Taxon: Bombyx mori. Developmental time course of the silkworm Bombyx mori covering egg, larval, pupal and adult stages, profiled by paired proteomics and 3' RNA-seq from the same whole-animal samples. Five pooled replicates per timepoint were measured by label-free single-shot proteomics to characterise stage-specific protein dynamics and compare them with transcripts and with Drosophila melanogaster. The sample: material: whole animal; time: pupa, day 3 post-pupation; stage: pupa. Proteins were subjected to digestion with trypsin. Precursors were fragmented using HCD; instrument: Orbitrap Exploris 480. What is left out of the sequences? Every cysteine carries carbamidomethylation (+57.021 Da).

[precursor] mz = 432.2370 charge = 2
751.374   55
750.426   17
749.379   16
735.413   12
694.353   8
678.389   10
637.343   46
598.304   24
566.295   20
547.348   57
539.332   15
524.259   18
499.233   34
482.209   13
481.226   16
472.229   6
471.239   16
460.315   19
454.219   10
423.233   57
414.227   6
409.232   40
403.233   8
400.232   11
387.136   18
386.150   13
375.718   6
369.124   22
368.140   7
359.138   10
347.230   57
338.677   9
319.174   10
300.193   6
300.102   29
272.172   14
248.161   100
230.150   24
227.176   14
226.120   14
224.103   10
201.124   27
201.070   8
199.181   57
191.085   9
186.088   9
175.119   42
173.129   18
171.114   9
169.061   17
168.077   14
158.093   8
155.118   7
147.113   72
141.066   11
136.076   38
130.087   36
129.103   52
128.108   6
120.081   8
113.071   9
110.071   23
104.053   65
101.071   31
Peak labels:
- 147.113: y1
- 248.161: y2
- 347.230: y3
- 460.315: y4
- 547.348: y5
- 678.389: y6
- 735.413: y7
- 186.088: b2
- 129.103: y1-18
- 130.087: y1-17
- 230.150: y2-18
- 168.077: b2-18
- 169.061: b2-17
- 300.102: b3-17
- 386.150: b4-18
- 387.136: b4-17
- 499.233: b5-18
- 598.304: b6-18
- 101.071: a1
- 158.093: a2
- 423.233: precursor-18^2
- 173.129: int SI-28
- 201.124: int SI
- 300.193: int SIV
- 104.053: imm. M
Assignment: QGMSIVTK
Probability correct: 99%
Next best: none
Modified residues: none
Elemental formula: C36H66N10O12S
Precursor mass error: +1.4 ppm
Matched intensity: 55%
Cleavages seen: 7 of 7
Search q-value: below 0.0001
Further peaks fit a co-eluting peptide: IGQYLDR [z=2] - b2 171.114, y1 175.119, y3 403.233, y4 566.295, y5 694.353, y6 751.374